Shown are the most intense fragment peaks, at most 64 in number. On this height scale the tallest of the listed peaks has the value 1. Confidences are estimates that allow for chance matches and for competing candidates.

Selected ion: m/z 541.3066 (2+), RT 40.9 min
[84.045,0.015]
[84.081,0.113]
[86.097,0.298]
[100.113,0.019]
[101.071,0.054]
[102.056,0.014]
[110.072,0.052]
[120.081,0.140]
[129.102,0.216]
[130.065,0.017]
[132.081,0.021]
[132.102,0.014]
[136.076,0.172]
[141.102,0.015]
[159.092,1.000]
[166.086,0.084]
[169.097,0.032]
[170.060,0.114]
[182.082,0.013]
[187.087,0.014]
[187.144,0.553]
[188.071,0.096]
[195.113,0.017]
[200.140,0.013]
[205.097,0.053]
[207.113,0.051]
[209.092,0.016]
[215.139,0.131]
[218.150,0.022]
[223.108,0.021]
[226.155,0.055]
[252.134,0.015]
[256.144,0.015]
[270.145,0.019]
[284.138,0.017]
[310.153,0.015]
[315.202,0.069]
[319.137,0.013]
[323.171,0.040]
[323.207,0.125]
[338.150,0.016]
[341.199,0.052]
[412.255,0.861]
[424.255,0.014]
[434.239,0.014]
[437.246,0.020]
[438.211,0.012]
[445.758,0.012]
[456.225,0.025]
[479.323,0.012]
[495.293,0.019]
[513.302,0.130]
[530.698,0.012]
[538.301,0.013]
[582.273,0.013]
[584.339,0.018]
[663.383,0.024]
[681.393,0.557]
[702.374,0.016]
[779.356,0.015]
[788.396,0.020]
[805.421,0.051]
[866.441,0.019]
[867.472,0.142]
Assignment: TLWPATPPKA (prob. 99%)
PTMs: none | Explained intensity: 74% | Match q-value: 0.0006 | Taxon: Homo sapiens | Precursor neutral mass: 1080.599 Da | Order not shown by the fragments: T1-L2, K9-A10
Fragment matches:
218.150 → y_2 +KA
315.202 → y_3 +P
412.255 → y_4 +P
513.302 → y_5 +T
584.339 → y_6 +A
681.393 → y_7 +P
341.199 → y_7²⁺
867.472 → y_8 +W
434.239 → y_8²⁺
215.139 → b_2 +TL
200.140 → y_2-H2O
495.293 → y_5-H2O
663.383 → y_7-H2O
187.144 → a_2
141.102 → internal-PA-CO
169.097 → internal-PA
195.113 → internal-PP
226.155 → internal-PK
252.134 → internal-PAT-H2O
256.144 → internal-WP-CO
270.145 → internal-PAT
284.138 → internal-WP
323.207 → internal-PPK
424.255 → internal-TPPK
456.225 → internal-WPAT
84.081 → imm(K-NH3)
86.097 → imm(L/I)
159.092 → imm(W)

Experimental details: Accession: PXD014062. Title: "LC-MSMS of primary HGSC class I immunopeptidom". Organism of origin: Homo sapiens. Sample details: material: ovarian tumor tissue; clinical group: high-grade serous ovarian carcinoma; extract: MHC class I immunoprecipitated peptides (W6/32). Sample preparation did not include digestion with a protease. Instrument for these spectra: Q Exactive HF.